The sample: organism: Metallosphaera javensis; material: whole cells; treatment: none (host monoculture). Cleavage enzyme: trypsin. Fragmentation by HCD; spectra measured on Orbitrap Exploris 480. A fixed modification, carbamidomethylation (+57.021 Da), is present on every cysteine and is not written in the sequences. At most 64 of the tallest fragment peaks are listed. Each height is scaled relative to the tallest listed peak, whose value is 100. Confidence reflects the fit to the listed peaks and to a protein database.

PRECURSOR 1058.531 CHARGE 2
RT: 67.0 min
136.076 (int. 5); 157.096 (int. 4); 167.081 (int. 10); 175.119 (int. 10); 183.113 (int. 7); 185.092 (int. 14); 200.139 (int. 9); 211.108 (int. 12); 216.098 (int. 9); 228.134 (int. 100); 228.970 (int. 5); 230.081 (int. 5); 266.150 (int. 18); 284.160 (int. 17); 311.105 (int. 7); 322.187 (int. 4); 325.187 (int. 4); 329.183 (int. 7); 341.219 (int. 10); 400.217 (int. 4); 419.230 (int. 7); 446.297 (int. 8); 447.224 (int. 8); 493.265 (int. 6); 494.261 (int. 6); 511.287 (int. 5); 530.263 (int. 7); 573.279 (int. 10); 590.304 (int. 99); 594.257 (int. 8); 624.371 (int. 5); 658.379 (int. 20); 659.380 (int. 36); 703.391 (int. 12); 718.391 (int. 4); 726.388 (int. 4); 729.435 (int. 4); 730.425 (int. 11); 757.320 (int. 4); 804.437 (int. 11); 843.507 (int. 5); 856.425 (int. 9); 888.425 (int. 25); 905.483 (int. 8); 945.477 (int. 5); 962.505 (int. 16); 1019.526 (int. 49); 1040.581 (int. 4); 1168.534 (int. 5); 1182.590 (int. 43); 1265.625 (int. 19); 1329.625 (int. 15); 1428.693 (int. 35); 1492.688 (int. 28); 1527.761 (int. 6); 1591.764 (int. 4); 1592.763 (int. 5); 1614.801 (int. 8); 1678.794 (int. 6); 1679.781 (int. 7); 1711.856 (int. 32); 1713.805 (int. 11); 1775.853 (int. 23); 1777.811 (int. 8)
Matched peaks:
| m/z | ion |
|---|---|
| 228.134 | b(2) |
| 590.304 | y(5) |
| 1019.526 | y(10) |
| 1182.590 | y(11) |
| 1428.693 | y(13)-CH4SO |
| 1492.688 | y(13) |
| 888.425 | y(16)^2 |
| 1775.853 | y(16) |
| 1265.625 | y(12)-CH4SO |
| 266.150 | int PSV-H2O |
| 284.160 | int PSV |
| 962.505 | y(9) |
| 1329.625 | y(12) |
| 185.092 | int PS |
| 211.108 | b(2)-NH3 |
| 703.391 | y(6) |
| 804.437 | y(7) |
| 167.081 | int PS-H2O |
| 175.119 | y(1) |
| 573.279 | y(5)-NH3 |
| 341.219 | b(3) |
| 200.139 | a(2) |
| 856.425 | y(16)-CH4SO^2 |
| 216.098 | int GGT |
| 594.257 | int PSVYM(+15.99) |
| 1614.801 | y(15)-CH4SO |
| 905.483 | y(8) |
| 447.224 | int PSVY |
| 311.105 | int YM(+15.99) |
| 1527.761 | y(14)-CH4SO |
| 1678.794 | y(15) |
| 1592.763 | y(14)+i |
| 136.076 | Imm-Y |
| 624.371 | b(6) |
| 945.477 | y(9)-NH3 |
| 1591.764 | y(14) |
| 322.187 | y(2) |
| 157.096 | int PS-CO |
| 757.320 | int PSVYM(+15.99)Y |
| 325.187 | int NIP |
Plausible peptides:
  LNIPSVYM(+15.99)YGGTTLPGNFR | 99%
Mods: oxidation on M8 | Formula: C96H146N24O28S | Share of listed intensity explained: 76% | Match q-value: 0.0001 | Neutral mass: 2115.047 Da | Order not fixed by the main ion series: L1-N2, P15-N17